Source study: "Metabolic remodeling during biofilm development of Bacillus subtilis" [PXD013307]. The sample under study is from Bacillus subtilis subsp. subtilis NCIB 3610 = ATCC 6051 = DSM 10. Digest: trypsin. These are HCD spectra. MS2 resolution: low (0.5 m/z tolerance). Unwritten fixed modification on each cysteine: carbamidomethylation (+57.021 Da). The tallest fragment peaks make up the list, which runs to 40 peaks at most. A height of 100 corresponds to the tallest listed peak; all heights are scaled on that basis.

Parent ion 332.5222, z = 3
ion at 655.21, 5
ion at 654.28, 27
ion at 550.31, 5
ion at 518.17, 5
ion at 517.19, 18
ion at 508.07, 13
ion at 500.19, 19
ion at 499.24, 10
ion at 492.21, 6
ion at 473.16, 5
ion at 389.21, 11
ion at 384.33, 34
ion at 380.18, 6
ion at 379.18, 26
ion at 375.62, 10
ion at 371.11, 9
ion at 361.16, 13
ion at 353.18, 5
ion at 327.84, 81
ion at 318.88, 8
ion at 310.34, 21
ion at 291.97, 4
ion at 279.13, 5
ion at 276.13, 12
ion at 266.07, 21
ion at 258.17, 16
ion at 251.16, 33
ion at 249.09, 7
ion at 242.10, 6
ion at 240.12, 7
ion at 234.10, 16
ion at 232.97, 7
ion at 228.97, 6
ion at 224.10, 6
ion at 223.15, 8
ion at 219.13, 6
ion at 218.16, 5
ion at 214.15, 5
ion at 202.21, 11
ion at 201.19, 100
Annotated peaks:
  276.13 y2 +EK
  389.21 y3 +L
  517.19 y4 +Q
  654.28 y5 +H
  327.84 y5^2
  384.33 y6^2 +I
  228.97 b2 +DL
  240.12 b4^2 +IH
  361.16 b6^2 +QL
  258.17 y2-18
  371.11 y3-18
  500.19 y4-17
  318.88 y5-18^2
  201.19 a2
  518.17 y4+i
  655.21 y5+i
Potential peptides:
* DLIHQLEK (confidence 0.99)
Elemental formula: C44H74N12O14; Precursor mass error: +0.0 ppm; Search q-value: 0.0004; Source protein: Uncharacterized oxidoreductase YurR (yurR, O32159); Organism: Bacillus subtilis; Order not shown by the fragments: D1-L2, E7-K8